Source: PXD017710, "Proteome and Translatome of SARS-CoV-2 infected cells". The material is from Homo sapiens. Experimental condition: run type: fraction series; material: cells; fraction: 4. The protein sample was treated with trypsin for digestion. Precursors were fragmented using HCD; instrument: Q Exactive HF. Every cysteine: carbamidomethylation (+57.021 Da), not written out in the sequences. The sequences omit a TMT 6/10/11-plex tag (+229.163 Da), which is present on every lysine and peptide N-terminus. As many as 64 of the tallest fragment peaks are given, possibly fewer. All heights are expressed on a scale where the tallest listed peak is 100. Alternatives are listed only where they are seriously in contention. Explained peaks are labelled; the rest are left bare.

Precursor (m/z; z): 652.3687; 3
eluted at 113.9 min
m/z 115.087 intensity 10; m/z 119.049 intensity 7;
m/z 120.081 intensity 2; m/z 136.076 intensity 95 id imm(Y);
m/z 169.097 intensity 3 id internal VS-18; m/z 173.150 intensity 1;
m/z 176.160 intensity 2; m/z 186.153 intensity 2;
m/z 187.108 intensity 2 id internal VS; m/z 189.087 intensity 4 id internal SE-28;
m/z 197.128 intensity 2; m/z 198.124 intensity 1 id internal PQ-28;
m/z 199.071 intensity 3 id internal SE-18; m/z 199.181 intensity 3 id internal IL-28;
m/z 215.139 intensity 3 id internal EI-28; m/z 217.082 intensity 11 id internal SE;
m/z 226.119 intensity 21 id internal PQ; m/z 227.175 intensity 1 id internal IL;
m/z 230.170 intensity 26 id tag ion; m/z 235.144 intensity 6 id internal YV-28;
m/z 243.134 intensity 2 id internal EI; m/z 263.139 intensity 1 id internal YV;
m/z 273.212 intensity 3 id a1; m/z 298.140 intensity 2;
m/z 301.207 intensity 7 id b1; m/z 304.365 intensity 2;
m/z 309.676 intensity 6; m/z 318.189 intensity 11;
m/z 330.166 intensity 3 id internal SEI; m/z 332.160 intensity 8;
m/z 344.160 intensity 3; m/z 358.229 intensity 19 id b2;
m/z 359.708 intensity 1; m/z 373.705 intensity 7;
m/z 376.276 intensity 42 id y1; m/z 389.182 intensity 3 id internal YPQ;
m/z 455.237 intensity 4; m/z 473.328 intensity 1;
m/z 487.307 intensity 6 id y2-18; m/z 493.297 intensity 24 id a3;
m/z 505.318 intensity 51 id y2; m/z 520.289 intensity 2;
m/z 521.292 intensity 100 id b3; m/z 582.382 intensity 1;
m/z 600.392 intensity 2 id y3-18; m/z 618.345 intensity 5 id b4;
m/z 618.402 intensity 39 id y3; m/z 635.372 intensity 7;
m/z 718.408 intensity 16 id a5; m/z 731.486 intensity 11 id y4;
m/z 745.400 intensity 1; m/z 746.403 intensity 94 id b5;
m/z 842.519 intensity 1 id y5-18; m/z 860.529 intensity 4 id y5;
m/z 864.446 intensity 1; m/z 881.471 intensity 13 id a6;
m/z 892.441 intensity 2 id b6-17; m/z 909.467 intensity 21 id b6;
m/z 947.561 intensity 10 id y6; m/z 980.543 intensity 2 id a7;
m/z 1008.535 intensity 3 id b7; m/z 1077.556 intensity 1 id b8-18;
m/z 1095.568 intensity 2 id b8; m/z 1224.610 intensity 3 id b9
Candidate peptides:
- AGYPQYVSEILEK: confident, 99%
Mods: only the fixed ones | Formula: C85[13C]8H145N17[15N]2O26 | Monoisotopic mass: 1954.0817 Da | Mass error: +1.3 ppm | Backbone bonds with an ion: 12 of 12 | Source protein: Leucine-rich PPR motif-containing protein, mitochondrial (LRPPRC, P42704) | Residues the ladder does not order: none